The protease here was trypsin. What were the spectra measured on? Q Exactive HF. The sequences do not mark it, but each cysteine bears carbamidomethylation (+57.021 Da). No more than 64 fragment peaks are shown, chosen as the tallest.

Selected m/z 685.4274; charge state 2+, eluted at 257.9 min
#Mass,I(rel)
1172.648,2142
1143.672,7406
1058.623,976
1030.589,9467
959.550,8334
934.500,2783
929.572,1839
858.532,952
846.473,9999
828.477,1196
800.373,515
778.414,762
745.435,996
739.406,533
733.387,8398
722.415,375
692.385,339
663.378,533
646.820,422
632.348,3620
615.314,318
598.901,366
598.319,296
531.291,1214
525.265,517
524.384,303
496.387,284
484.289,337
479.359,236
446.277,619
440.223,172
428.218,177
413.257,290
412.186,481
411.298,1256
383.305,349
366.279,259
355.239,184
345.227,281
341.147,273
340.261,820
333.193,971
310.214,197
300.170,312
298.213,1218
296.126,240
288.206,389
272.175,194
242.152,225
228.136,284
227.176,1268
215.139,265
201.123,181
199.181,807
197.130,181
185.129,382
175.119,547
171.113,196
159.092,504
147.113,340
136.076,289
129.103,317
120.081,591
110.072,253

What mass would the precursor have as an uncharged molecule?
A neutral mass of 1368.840 Da follows from (m/z − 1.00728) × 2.

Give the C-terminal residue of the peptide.
Arginine (R)

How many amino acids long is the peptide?
It contains 13 residues.

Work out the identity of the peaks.
171.113 int. IG, 175.119 y1, 185.129 int. LA, 197.130 int. LT-H2O, 199.181 a2, 215.139 int. LT, 227.176 b2, 298.213 int. LLA, 340.261 b3, 345.227 y3, 383.305 a4, 411.298 b4, 496.387 a5, 524.384 b5, 531.291 y5, 615.314 y6-NH3, 733.387 y7, 846.473 y8, 959.550 y9, 1030.589 y10, 1143.672 y11

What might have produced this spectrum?
#1 LLLALLTTGEIGR: confident, 99%

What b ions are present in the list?
b2, b3, b4 and b5.

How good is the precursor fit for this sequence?
Theory gives m/z 685.4243; the error is then +4.5 ppm.